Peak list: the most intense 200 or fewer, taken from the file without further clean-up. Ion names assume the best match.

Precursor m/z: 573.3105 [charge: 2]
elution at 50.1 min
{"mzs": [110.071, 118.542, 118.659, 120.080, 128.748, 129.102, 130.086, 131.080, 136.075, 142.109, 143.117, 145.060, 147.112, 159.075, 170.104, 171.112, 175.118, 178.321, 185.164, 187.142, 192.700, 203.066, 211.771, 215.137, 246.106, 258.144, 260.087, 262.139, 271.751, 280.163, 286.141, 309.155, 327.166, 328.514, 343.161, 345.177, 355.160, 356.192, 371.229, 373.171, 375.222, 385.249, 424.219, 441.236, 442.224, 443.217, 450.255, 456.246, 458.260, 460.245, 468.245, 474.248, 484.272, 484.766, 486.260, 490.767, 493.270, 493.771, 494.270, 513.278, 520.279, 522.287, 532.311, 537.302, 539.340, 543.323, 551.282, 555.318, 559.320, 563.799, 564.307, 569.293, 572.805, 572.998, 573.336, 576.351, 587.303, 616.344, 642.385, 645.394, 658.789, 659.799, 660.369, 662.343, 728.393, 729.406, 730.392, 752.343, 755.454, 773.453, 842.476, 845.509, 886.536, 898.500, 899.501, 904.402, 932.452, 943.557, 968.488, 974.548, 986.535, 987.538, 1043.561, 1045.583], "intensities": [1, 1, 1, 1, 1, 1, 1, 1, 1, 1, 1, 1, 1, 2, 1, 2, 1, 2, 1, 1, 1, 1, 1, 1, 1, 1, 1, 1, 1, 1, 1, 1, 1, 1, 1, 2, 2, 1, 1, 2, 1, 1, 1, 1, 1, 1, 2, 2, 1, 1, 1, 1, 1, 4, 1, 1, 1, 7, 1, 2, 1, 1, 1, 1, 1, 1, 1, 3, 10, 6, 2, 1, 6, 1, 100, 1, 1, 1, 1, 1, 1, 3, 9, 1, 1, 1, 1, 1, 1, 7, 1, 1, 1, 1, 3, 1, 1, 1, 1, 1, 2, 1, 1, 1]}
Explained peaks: [(175.118, "y1 +R"), (559.320, "y5"), (280.163, "y5(2+)"), (660.369, "y6 +T"), (773.453, "y7 +L"), (886.536, "y8 +L"), (943.557, "y9 +G"), (203.066, "b2 +SD"), (260.087, "b3 +G"), (373.171, "b4 +L"), (486.260, "b5 +L"), (587.303, "b6 +T"), (355.160, "b4-18"), (468.245, "b5-18"), (569.293, "b6-18"), (345.177, "a4"), (458.260, "a5"), (286.141, "DGL internal")]
Possible identities:
* SDGLLTPVSTR (confidence 99%)
Calculated mass: 1144.6088 Da
Intensity explained: 17%
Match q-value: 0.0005
Observed mass: 1144.606 Da

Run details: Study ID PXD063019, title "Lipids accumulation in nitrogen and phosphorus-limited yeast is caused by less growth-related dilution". Organisms in this study: Yarrowia lipolytica and Rhodotorula toruloides. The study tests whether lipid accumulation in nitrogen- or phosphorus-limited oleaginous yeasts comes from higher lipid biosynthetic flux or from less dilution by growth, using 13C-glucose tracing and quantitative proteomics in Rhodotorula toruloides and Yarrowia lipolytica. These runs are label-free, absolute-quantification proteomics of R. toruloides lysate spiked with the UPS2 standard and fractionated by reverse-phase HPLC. Experimental condition: strain: IFO0880; material: cells; method: label-free data-dependent acquisition, Orbitrap Fusion Lumos. The protease here was trypsin. The technique used to fragment the peptides was HCD.